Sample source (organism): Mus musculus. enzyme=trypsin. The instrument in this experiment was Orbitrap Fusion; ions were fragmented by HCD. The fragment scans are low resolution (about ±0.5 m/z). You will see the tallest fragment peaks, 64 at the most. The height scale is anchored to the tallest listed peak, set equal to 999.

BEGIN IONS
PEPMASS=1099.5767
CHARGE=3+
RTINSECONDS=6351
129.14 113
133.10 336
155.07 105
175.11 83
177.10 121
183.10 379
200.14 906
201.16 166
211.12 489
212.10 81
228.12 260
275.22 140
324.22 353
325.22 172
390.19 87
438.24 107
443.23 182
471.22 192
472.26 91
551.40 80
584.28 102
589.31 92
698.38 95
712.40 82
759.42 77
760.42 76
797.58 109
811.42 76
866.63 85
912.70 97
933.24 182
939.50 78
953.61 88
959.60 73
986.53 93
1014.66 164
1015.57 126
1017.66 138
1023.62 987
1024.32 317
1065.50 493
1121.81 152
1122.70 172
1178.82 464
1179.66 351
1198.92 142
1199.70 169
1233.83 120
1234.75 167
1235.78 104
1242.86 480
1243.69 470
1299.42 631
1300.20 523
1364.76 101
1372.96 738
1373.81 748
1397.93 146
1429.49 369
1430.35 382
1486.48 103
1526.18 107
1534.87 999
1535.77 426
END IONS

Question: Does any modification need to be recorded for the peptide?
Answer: Yes, this peptide carries oxidation on M14.

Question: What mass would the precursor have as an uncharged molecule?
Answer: 3295.708 Da, from (m/z − 1.00728) × 3.

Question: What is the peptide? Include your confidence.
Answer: NIPLLFLQNITGFM[Oxidation]VGRDYEAEGIAKDGAK
P(correct): 0.99

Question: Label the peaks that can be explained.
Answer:
129.14: y1-18
200.14: a2 or y2-18
211.12: b2-17
228.12: b2
275.22: y3
390.19: y4
438.24: b4
551.40: b5
589.31: y6
698.38: b6
759.42: y8
811.42: b7
939.50: b8
959.60: y10
1014.66: b18-18(2+)
1023.62: b18(2+)
1122.70: y21(2+)
1234.75: y23-18(2+) or y12-17
1364.76: y25-18(2+)
1373.81: y25(2+)
1430.35: y26(2+)

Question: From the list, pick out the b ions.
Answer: b2, b4, b5, b6, b7, b8 and b18.